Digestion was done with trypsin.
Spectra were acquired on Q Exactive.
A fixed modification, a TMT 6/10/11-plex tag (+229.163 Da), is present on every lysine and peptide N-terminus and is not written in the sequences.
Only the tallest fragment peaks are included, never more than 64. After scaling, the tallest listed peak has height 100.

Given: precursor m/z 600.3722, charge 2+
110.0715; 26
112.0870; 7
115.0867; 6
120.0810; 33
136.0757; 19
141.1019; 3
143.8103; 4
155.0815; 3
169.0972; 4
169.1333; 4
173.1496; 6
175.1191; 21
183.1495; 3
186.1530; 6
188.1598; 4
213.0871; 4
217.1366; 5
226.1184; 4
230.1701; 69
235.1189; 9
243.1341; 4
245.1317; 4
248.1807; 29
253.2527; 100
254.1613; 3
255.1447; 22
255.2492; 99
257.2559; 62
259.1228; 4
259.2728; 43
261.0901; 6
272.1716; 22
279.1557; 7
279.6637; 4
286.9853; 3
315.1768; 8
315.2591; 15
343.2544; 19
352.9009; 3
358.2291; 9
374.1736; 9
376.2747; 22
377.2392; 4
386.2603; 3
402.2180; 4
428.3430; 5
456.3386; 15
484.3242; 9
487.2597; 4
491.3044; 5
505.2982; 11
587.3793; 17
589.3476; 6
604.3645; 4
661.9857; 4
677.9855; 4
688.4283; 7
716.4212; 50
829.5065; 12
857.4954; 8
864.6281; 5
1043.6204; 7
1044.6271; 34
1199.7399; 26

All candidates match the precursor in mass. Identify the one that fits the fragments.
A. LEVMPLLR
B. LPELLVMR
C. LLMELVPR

C fits best.

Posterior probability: 0.99
Peak annotations: 112.0870 is immonium R-NH3 | 175.1191 is y1+ | 230.1701 is whole tag | 254.1613 is y2-H2O+ | 255.1447 is y2-NH3+ | 272.1716 is y2+ | 315.2591 is a1+ | 343.2544 is b1+ | 374.1736 is int LME | 428.3430 is a2+ | 456.3386 is b2+ | 484.3242 is y4+ | 487.2597 is int LMEL | 587.3793 is b3+ | 688.4283 is a4+ | 716.4212 is b4+ | 829.5065 is b5+ | 857.4954 is y7+ | 1199.7399 is precursor+